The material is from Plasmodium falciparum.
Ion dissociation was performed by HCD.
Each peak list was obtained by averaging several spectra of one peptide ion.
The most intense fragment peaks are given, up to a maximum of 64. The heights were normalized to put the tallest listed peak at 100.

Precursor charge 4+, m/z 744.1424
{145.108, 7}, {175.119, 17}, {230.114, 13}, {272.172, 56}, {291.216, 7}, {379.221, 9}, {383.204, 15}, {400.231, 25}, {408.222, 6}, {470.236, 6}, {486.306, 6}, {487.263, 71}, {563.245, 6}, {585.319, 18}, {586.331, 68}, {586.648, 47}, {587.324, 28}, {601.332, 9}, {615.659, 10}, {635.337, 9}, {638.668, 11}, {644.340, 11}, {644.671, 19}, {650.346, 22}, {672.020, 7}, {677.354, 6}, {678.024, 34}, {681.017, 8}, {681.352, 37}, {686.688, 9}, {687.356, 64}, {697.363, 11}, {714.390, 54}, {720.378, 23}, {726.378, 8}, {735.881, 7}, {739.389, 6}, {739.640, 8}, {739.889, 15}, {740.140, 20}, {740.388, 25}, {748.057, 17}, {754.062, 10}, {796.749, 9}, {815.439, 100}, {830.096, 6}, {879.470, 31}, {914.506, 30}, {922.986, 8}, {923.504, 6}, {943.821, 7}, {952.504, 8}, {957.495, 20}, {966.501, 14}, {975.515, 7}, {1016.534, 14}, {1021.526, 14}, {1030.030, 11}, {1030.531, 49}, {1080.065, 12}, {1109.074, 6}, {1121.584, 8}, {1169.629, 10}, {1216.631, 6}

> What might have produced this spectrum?
(+144.10)-VLEDRPLSDK(+144.10)GSGDSSQVTQVSPQR (very strong)

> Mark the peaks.
  145.108 whole tag
  175.119 y_1
  230.114 internal TQ
  379.221 b_5(2+)
  383.204 y_3-NH3
  400.231 y_3
  408.222 y_7(2+)
  470.236 y_4-NH3
  486.306 b_3
  487.263 y_4
  585.319 b_9(2+)
  586.331 y_5
  586.648 b_14(3+)
  601.332 b_4
  615.659 b_15(3+)
  644.671 b_16(3+)
  687.356 b_17(3+)
  697.363 y_6-NH3
  714.390 y_6
  720.378 b_18(3+)
  739.640 precursor-H2O(4+)
  739.889 precursor-NH3(4+)
  740.140 precursor-NH3(4+) 13C
  740.388 precursor-NH3(4+) 13C2
  754.062 b_19(3+)
  796.749 b_20(3+)
  815.439 y_7
  830.096 y_22(3+)
  879.470 b_14(2+)
  914.506 y_8
  922.986 b_15(2+)
  957.495 b_16-H2O(2+)
  966.501 b_16(2+)
  1021.526 b_17-H2O(2+)
  1030.531 b_17(2+)
  1080.065 b_18(2+)
  1109.074 y_20(2+)
  1121.584 b_19-H2O(2+)
  1169.629 b_9
  1216.631 y_11

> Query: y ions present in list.
y1, y3, y4, y5, y6, y7, y8, y11, y20 and y22.

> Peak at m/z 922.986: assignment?
mz=922.986; ion=b_15(2+); description=the first 15 residues (VLEDRPLSDKGSGDS), charge 2+

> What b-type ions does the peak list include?
b3, b4, b5, b9, b14, b15, b16, b17, b18, b19 and b20.